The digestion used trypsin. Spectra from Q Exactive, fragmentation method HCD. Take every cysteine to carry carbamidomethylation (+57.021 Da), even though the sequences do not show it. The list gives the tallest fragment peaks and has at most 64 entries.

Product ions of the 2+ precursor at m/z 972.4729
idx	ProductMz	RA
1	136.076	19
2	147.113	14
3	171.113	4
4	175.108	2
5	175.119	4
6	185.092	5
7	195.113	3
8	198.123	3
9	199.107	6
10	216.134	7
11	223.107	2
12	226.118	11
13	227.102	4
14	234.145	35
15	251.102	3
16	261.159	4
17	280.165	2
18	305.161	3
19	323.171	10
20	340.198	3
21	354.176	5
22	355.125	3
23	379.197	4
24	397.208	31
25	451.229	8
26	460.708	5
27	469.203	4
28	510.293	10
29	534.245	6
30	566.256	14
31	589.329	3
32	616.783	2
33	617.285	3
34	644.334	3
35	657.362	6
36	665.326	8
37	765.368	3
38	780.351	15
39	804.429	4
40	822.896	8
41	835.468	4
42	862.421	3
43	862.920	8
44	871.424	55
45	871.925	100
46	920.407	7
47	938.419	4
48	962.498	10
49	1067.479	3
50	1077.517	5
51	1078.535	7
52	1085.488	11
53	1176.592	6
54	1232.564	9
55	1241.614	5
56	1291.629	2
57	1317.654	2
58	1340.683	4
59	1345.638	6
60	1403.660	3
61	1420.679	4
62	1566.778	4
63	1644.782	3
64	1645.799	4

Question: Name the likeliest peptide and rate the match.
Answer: TTPPQQDVDGTFFLYSK
ID confidence: 99%

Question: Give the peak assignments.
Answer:
| m/z | ion |
|---|---|
| 147.113 | y1 |
| 234.145 | y2 |
| 510.293 | y4 |
| 657.362 | y5 |
| 804.429 | y6 |
| 962.498 | y8 |
| 1077.517 | y9 |
| 1176.592 | y10 |
| 1291.629 | y11 |
| 1644.782 | y14 |
| 822.896 | y14++ |
| 871.424 | y15++ |
| 397.208 | b4 |
| 216.134 | y2-H2O |
| 765.368 | y13-H2O++ |
| 862.421 | y15-H2O++ |
| 862.920 | y15-NH3++ |
| 185.092 | b2-H2O |
| 379.197 | b4-H2O |
| 175.108 | a2 |
| 171.113 | int. TP-CO |
| 195.113 | int. PP |
| 198.123 | int. PQ-CO |
| 199.107 | int. TP |
| 223.107 | int. YS-CO |
| 226.118 | int. PQ |
| 251.102 | int. YS |
| 261.159 | int. FL |
| 323.171 | int. PPQ |
| 354.176 | int. PQQ |
| 451.229 | int. PPQQ |
| 469.203 | int. PQQD |
| 566.256 | int. PPQQD |
| 665.326 | int. PPQQDV |
| 136.076 | imm. Y |
| 871.925 | y15++ iso1 |
| 1645.799 | y14 iso1 |

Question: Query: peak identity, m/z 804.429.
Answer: Identity of m/z 804.429: y6 - the last 6 residues (FFLYSK), charge 1+.